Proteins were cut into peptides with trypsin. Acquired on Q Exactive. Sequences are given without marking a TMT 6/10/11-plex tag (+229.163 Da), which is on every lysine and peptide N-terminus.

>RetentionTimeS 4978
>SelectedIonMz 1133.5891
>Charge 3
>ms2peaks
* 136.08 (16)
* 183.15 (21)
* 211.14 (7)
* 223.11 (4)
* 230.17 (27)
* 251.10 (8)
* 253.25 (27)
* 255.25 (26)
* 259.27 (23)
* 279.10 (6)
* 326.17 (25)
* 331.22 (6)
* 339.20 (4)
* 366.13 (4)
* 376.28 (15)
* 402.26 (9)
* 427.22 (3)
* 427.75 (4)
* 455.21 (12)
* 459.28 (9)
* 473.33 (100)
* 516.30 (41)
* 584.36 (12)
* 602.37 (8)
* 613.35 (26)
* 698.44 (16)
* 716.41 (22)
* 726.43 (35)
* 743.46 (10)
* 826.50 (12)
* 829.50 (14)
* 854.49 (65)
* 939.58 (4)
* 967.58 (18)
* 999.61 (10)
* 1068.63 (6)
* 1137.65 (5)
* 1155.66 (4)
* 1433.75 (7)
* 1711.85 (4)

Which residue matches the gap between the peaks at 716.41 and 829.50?
Gap: 113.09 | Match: leucine or isoleucine (L/I) | Residue mass: 113.08

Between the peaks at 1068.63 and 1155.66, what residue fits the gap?
Gap 87.03: serine (S), residue mass 87.03.

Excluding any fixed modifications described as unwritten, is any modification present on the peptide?
No.

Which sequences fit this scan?
TAGGPLQITSYDYDAPIDEYGLLNEPK
Probability: 99%
Other candidates: -

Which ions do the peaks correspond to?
{"y(1)": 376.28, "y(2)": 473.33, "y(3)": 602.37, "y(4)": 716.41, "y(5)": 829.50, "y(7)": 999.61, "b(1)": 331.22, "b(2)": 402.26, "b(3)": 459.28, "b(4)": 516.30, "b(5)": 613.35, "b(6)": 726.43, "b(7)": 854.49, "b(8)": 967.58, "b(9)": 1068.63, "b(10)": 1155.66, "b(12)": 1433.75, "b(14)": 1711.85, "y(3)-H2O": 584.36, "b(10)-H2O": 1137.65, "a(6)": 698.44, "a(7)": 826.50, "a(8)": 939.58, "internal-PL-CO": 183.15, "internal-PL": 211.14, "internal-SY-CO": 223.11, "internal-SY": 251.10, "internal-YD": 279.10, "internal-PID": 326.17, "internal-PLQ": 339.20, "internal-SYD": 366.13, "internal-PIDE": 455.21, "immonium Y": 136.08, "whole tag": 230.17}

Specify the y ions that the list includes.
y1, y2, y3, y4, y5 and y7.

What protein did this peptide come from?
Beta-galactosidase (KIW84_071897, A0A9D4VLY0, Pisum sativum), residues 310 to 336.

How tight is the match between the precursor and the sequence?
Since the calculated m/z is 1133.5851, the error works out to +3.5 ppm.

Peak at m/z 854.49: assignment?
m/z 854.49 is labelled b(7), which refers to the first 7 residues (TAGGPLQ), charge 1+.